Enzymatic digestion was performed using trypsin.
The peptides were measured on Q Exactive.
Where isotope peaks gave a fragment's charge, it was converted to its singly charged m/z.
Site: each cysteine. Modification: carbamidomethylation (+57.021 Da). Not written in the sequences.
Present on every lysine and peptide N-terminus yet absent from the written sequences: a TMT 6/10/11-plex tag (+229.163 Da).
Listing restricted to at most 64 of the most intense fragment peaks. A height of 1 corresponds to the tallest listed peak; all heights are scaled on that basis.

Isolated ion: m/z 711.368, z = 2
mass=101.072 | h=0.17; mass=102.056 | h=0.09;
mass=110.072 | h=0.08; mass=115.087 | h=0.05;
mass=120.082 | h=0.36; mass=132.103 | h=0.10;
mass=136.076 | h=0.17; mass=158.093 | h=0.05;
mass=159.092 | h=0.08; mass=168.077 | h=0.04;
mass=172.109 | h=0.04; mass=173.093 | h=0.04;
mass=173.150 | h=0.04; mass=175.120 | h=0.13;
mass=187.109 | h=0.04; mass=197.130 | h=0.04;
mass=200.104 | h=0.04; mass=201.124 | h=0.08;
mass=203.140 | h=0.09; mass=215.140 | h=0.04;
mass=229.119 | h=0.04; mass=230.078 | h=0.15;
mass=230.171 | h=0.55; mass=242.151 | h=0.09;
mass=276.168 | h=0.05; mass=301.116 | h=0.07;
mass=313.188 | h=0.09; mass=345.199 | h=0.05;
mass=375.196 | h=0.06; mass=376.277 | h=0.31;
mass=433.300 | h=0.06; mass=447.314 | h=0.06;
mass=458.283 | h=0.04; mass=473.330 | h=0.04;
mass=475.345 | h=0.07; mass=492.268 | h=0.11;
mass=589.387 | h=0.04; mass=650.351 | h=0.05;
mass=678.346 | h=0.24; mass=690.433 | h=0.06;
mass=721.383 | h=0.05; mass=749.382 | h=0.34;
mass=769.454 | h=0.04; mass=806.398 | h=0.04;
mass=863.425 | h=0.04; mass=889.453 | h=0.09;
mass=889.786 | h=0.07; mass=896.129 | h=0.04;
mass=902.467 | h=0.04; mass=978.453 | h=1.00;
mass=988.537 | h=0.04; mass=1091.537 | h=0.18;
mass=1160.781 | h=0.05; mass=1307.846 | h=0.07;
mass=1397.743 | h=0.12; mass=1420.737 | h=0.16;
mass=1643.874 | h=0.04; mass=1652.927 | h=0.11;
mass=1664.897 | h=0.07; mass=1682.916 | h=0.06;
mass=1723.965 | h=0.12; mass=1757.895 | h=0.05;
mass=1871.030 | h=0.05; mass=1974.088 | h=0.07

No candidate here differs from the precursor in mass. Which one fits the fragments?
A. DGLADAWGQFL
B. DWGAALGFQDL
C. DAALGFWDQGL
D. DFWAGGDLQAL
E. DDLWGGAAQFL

Candidate D. Totals of matched b and y ions: 2 for A, 2 for B, 2 for C, 10 for D and 2 for E.

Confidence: 99%
Interpreted peaks: y1 = 132.10, y2 = 203.14, b1 = 345.20, b2 = 492.27, b3 = 678.35, b4 = 749.38, b5 = 806.40, b6 = 863.43, b7 = 978.45, b8 = 1091.54, y3-H2O = 313.19, a3 = 650.35, a4 = 721.38, int(GGD) = 230.08, int(AGGD) = 301.12, imm. Q = 101.07, imm. F = 120.08, imm. W = 159.09, whole tag = 230.17